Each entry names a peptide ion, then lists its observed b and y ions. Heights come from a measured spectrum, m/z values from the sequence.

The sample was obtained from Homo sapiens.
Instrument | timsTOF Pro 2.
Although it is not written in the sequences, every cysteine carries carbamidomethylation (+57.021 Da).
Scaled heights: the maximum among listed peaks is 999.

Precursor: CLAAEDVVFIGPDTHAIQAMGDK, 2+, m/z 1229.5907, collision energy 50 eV
545.239 = 781 "b5"
649.297 = 788 "y6"
660.266 = 686 "b6"
759.334 = 856 "b7"
833.419 = 265 "y8"
858.403 = 795 "b8"
1005.471 = 754 "b9"
1118.555 = 999 "b10"
1175.577 = 435 "b11"
1283.605 = 795 "y12"
1340.626 = 781 "y13"
1453.710 = 469 "y14"

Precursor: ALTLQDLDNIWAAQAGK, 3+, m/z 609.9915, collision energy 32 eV
275.171 = 682 "y3"
286.176 = 999 "b3"
403.230 = 570 "y4"
474.267 = 599 "y5"
545.304 = 784 "y6"
731.383 = 283 "y7"
958.510 = 487 "y9"

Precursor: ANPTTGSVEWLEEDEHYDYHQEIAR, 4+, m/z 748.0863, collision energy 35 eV
616.341 = 543 "y5"
629.289 = 361 "b7"
788.345 = 436 "y12++"
852.866 = 332 "y13++"
917.387 = 999 "y14++"
973.929 = 339 "y15++"
1031.490 = 250 "y8"
1037.437 = 218 "b18++"
1066.969 = 361 "y16++"
1354.099 = 270 "y22++"

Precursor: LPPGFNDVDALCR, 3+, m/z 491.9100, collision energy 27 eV
448.234 = 788 "y3"
512.287 = 653 "b5"
519.271 = 941 "y4"
583.767 = 999 "y10++"
634.298 = 993 "y5"
741.357 = 845 "b7"

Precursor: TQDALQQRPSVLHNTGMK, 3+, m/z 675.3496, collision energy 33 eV
230.114 = 689 "b2"
345.140 = 391 "b3"
416.178 = 306 "b4"
542.284 = 399 "y10++"
550.265 = 379 "y5"
669.362 = 769 "b12++"
684.364 = 210 "y12++"
687.324 = 999 "y6"
748.394 = 375 "y13++"
794.913 = 427 "b14++"
800.408 = 866 "y7"
804.936 = 246 "y14++"
840.454 = 717 "y15++"
897.968 = 999 "y16++"
899.477 = 612 "y8"
961.997 = 544 "y17++"
1224.633 = 572 "b11"